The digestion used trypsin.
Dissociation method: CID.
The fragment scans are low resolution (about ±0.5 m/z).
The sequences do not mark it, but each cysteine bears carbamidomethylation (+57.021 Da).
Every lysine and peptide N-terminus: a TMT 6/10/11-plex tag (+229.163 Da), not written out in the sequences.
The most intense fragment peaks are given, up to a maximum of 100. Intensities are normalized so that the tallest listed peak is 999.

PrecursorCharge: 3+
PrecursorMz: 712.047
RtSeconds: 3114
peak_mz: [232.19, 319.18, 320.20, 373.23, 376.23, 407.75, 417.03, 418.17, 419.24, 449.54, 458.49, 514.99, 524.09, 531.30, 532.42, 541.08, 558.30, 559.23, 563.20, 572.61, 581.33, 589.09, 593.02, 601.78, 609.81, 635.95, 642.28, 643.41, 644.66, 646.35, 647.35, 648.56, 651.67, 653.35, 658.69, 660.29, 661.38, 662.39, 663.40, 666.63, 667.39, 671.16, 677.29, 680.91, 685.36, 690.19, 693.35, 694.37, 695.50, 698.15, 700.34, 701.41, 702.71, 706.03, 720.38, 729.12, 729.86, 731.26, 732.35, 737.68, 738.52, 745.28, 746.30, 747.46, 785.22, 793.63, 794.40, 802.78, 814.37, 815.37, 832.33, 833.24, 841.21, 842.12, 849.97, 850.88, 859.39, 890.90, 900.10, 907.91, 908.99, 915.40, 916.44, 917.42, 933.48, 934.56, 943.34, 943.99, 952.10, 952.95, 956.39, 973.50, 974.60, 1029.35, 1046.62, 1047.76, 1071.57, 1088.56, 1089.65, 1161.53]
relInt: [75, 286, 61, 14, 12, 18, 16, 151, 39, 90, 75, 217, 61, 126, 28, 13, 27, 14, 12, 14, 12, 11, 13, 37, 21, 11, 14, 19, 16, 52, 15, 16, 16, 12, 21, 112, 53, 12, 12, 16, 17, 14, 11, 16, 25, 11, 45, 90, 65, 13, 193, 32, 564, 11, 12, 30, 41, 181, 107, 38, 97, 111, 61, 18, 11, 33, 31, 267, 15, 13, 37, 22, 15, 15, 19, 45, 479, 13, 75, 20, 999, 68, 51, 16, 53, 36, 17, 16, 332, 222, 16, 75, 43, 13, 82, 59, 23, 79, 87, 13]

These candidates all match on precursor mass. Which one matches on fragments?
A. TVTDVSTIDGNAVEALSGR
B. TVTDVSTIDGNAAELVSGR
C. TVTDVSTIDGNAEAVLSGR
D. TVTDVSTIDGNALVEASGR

Selected: B, TVTDVSTIDGNAAELVSGR. Matched b and y ions: 18 for A, 20 for B, 18 for C and 18 for D.

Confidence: high
Assigned peaks: y2 232.19, y3 319.18, y4 418.17, y4 isotope 419.24, y5 or b3 531.30, b10^2 609.81, b4 646.35, b4 isotope 647.35, y6 660.29, y6 isotope 661.38, b12-18^2 693.35, b12^2 702.71, y7 731.26, y7 isotope 732.35, b5 or y15^2 745.28, y16^2 or b14^2 802.78, b6 832.33, b6 isotope 833.24, b15^2 859.39, b7-18 915.40, b7 933.48, b7 isotope 934.56, b17^2 952.10, y10 973.50, y10 isotope 974.60, b8 1046.62, b8 isotope 1047.76, y11 1088.56